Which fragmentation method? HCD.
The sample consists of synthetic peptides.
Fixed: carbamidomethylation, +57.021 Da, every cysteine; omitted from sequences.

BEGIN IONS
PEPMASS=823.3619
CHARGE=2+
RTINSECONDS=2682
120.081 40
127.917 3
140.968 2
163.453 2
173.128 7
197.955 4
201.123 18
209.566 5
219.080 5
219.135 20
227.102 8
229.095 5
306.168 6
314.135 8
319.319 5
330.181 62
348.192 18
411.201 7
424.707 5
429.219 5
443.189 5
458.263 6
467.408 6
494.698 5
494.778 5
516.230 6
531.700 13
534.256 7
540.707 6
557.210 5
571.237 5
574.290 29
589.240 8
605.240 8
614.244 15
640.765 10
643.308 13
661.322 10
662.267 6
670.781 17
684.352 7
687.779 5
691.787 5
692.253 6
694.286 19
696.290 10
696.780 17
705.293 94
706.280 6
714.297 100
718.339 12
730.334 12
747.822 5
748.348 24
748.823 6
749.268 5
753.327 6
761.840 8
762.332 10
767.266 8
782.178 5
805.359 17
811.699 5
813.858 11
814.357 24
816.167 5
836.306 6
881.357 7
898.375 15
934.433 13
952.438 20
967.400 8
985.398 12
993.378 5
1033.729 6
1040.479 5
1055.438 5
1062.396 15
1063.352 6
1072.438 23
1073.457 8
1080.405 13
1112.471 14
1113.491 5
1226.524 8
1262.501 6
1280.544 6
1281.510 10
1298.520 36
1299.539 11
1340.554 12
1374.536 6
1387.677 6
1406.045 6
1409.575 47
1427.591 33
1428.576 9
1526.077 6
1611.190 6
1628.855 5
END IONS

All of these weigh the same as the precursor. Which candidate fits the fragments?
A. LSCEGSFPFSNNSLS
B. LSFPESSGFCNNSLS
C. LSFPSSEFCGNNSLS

It's B: LSFPESSGFCNNSLS.

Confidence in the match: 99%
Matched peaks:
y(2)+	219.135
y(3)+	306.168
y(5)+	534.256
y(6)+	694.286
y(8)+	898.375
y(9)+	985.398
y(10)+	1072.438
y(12)+	1298.520
b(2)+	201.123
b(3)+	348.192
b(5)+	574.290
b(6)+	661.322
b(7)+	748.348
b(8)+	805.359
b(9)+	952.438
b(10)+	1112.471
b(11)+	1226.524
b(12)+	1340.554
b(13)+	1427.591
y(8)-NH3+	881.357
y(9)-H2O+	967.400
y(12)-H2O+	1280.544
y(12)-NH3+	1281.510
y(13)-NH3+	1428.576
b(3)-H2O+	330.181
b(6)-H2O+	643.308
b(7)-H2O+	730.334
b(9)-H2O+	934.433
b(13)-H2O+	1409.575
a(2)+	173.128
prec-H2O++	814.357
internal PE	227.102
internal NN	229.095
internal PES	314.135
immonium F	120.081